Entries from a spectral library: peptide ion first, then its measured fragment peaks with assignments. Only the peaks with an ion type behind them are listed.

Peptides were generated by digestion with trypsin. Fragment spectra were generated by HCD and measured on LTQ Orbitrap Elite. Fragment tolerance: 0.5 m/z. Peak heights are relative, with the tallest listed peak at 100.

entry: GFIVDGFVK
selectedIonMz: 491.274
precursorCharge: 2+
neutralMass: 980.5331
mzs: [778.5, 777.5, 665.4, 664.4, 646.4, 566.3, 565.4, 533.4, 532.3, 451.2, 450.3, 433.3, 417.2, 393.4, 318.3, 246.2, 205.1, 187.1, 177.1, 147.1, 129.2, 120.1]
intensities: [21, 66, 31, 100, 3, 13, 52, 2, 6, 5, 28, 4, 2, 4, 15, 15, 36, 4, 96, 11, 8, 46]
ann: ["y7 iso1", "y7", "y6 iso1", "y6", "y6-H2O", "y5 iso1", "y5", "b5 iso1", "b5", "y4 iso1", "y4", "y4-NH3", "b4", "y3", "b3", "y2", "b2", "b2-H2O", "a2", "y1", "y1-H2O", "imm(F)"]
Estimated probability: 0.99

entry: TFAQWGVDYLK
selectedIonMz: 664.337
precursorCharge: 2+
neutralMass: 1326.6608
mzs: [1080.6, 1079.6, 1008.5, 992.6, 991.6, 881.5, 880.5, 695.5, 694.4, 637.4, 538.3, 496.0, 448.2, 441.2, 423.3, 320.2, 260.2, 249.1, 221.1, 159.1, 147.1, 136.0, 129.1, 120.1]
intensities: [17, 33, 8, 5, 12, 15, 39, 8, 33, 5, 13, 9, 6, 15, 13, 13, 5, 37, 100, 14, 10, 6, 12, 35]
ann: ["y9 iso1", "y9", "y8", "y8-NH3 iso1", "y8-NH3", "y7 iso1", "y7", "y6 iso1", "y6", "y5", "y4", "y8-H2O^2", "b4", "y7^2", "y3", "b3", "y2", "b2", "a2", "imm(W)", "y1", "imm(Y)", "y1-H2O", "imm(F)"]
Estimated probability: 0.99

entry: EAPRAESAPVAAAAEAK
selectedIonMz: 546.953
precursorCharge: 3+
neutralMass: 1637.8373
mzs: [828.5, 827.5, 813.4, 812.4, 795.3, 794.4, 741.4, 731.4, 730.4, 723.4, 632.4, 631.4, 560.3, 540.4, 489.3, 455.2, 446.4, 418.2, 414.4, 406.7, 218.1, 201.1, 183.1, 173.1, 147.1]
intensities: [14, 28, 28, 76, 14, 38, 13, 11, 25, 9, 27, 100, 34, 10, 28, 15, 15, 11, 90, 9, 10, 16, 6, 13, 11]
ann: ["y9 iso1", "y9", "b8 iso1", "b8", "b8-H2O iso1", "b8-H2O", "b7", "y8 iso1", "y8", "b7-H2O", "y7 iso1", "y7", "y6", "b11^2", "y5", "b9^2", "b9-H2O^2", "y4", "y9^2", "b8^2", "y2", "b2", "b2-H2O", "a2", "y1"]
Estimated probability: 0.99

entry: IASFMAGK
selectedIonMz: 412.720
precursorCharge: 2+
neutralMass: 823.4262
mzs: [712.4, 711.4, 693.4, 641.4, 640.3, 554.3, 553.3, 419.2, 407.2, 406.4, 401.3, 275.2, 272.2, 257.1, 244.2, 204.1, 185.2, 157.1, 147.2, 129.1, 120.1, 104.1]
intensities: [31, 80, 17, 31, 100, 7, 19, 9, 11, 64, 12, 76, 5, 8, 5, 41, 48, 80, 23, 35, 34, 9]
ann: ["y7 iso1", "y7", "y7-H2O", "y6 iso1", "y6", "y5 iso1", "y5", "b4", "y4 iso1", "y4", "b4-H2O", "y3", "b3", "y3-H2O", "a3", "y2", "b2", "a2", "y1", "y1-H2O", "imm(F)", "imm(M)"]
Estimated probability: 0.99

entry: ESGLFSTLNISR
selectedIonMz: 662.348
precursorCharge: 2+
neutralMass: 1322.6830
mzs: [1107.7, 1050.6, 938.6, 937.6, 919.6, 791.5, 790.5, 772.4, 704.5, 703.5, 602.3, 516.4, 506.4, 490.3, 489.3, 369.1, 359.2, 274.1, 262.2, 256.1, 217.1, 199.1, 189.1, 175.2, 120.1]
intensities: [15, 6, 35, 92, 14, 26, 100, 7, 8, 27, 19, 10, 6, 5, 17, 15, 12, 26, 12, 20, 6, 12, 8, 7, 30]
ann: ["y10", "y9", "y8 iso1", "y8", "y8-H2O", "y7 iso1", "y7", "y7-H2O", "y6 iso1", "y6", "y5", "b5-H2O", "a5", "y4 iso1", "y4", "b4-H2O", "a4", "b3", "y2", "b3-H2O", "b2", "b2-H2O", "a2", "y1", "imm(F)"]
Estimated probability: 0.99

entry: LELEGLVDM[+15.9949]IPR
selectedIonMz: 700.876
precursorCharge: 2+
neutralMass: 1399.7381
mzs: [1159.6, 1158.7, 1046.7, 1045.6, 1027.6, 1016.7, 917.6, 916.6, 859.5, 747.5, 746.4, 655.5, 648.4, 647.3, 542.3, 532.4, 468.3, 385.3, 356.3, 272.2, 243.1, 225.2, 215.1, 175.2]
intensities: [10, 30, 10, 31, 6, 4, 17, 67, 15, 11, 51, 4, 8, 37, 7, 14, 14, 16, 16, 39, 100, 8, 54, 6]
ann: ["y10 iso1", "y10", "y9 iso1", "y9", "y9-H2O", "b9", "y8 iso1", "y8", "y7", "y6 iso1", "y6", "b6", "y5 iso1", "y5", "b5", "y4", "b4-NH3", "y3", "b3", "y2", "b2", "b2-H2O", "a2", "y1"]
Estimated probability: 0.99